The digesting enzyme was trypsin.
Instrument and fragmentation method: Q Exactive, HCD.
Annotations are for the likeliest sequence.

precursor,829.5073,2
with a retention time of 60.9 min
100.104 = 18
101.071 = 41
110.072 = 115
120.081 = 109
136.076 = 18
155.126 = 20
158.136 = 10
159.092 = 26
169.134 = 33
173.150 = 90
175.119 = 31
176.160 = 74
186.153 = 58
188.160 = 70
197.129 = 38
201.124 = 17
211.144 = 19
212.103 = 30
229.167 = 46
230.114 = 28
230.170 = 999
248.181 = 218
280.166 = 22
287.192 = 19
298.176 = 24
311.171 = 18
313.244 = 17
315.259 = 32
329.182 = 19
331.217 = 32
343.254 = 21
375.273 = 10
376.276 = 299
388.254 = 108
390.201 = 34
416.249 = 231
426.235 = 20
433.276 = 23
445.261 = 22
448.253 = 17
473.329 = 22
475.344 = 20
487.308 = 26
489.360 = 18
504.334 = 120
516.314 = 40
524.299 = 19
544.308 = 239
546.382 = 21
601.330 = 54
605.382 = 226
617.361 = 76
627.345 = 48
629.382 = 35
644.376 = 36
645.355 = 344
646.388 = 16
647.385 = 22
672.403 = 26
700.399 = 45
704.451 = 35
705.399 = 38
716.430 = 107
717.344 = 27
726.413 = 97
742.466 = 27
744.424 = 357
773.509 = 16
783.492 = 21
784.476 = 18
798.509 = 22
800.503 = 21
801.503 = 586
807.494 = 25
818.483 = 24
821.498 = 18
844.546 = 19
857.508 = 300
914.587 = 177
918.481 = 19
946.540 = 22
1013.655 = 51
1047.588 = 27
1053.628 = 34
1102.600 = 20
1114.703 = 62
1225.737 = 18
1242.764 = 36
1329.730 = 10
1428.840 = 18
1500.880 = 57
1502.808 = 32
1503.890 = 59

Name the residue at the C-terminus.
The residue is lysine (K).

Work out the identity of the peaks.
mz,ion
376.276,y1 +K(+229.16)
504.334,y2 +Q
605.382,y3 +T
704.451,y4 +V
801.503,y5 +P
914.587,y6 +L
1013.655,y7 +V
1114.703,y8 +T
1242.764,y9 +Q
416.249,b1 +(+229.16)-W
544.308,b2 +Q
645.355,b3 +T
744.424,b4 +V
857.508,b5 +L
1053.628,b7 +PV
487.308,y2-NH3
783.492,y5-H2O
784.476,y5-NH3
1225.737,y9-NH3
627.345,b3-H2O
726.413,b4-H2O
388.254,a1
516.314,a2
617.361,a3
716.430,a4
169.134,int PV-CO
197.129,int PV
201.124,int TV
211.144,int LP
212.103,int QT-H2O
230.114,int QT
280.166,int PVT-H2O
298.176,int PVT
311.171,int QTV-H2O
329.182,int QTV
426.235,int PVTQ
101.071,imm. Q
159.092,imm. W
230.170,cleaved tag

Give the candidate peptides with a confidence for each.
(+229.16)-WQTVLPVTQK(+229.16) (prob. 0.99)
Looks chimeric with: (+229.16)-TSSVTLQTITAQNAAVQAVK(+229.16) (3+, m/z 830.48): y2 475.344, y3 546.382, b5 705.399, y5 773.509, b6 818.483, y6 844.546, b7 946.540, b8 1047.588